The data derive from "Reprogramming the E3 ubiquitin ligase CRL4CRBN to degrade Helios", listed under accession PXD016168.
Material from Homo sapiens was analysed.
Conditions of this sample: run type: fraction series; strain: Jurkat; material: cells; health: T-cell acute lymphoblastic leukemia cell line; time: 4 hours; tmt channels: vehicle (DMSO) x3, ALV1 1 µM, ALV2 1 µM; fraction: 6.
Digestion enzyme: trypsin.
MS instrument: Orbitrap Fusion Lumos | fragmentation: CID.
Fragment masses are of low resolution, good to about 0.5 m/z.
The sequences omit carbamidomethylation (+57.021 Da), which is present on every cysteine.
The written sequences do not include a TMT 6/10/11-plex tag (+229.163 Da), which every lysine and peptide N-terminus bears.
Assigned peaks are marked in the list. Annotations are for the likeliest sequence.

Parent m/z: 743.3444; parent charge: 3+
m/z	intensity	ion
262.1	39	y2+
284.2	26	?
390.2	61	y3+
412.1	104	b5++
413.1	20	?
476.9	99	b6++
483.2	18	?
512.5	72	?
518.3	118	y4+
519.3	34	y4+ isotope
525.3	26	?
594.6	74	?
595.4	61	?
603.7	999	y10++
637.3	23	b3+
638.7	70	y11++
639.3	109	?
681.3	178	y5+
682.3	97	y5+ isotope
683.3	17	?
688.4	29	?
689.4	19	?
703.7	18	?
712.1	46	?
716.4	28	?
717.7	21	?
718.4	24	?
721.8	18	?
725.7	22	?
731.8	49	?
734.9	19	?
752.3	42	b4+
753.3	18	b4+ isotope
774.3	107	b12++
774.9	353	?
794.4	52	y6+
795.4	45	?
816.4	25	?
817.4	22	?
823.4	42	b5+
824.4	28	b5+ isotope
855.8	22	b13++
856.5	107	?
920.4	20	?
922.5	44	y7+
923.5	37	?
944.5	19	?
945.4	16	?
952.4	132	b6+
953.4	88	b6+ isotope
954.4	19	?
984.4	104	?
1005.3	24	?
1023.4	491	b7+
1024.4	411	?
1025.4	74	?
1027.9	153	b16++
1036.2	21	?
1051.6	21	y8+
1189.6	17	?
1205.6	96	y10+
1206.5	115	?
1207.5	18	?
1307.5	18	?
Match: M[Oxidation]MEDAEAPGEQLYQQSR (favoured); or MM[Oxidation]EDAEAPGEQLYQQSR (outside chance)
From protein: UPF0449 protein C19orf25 (C19orf25, Q9UFG5); Protein positions: 51-67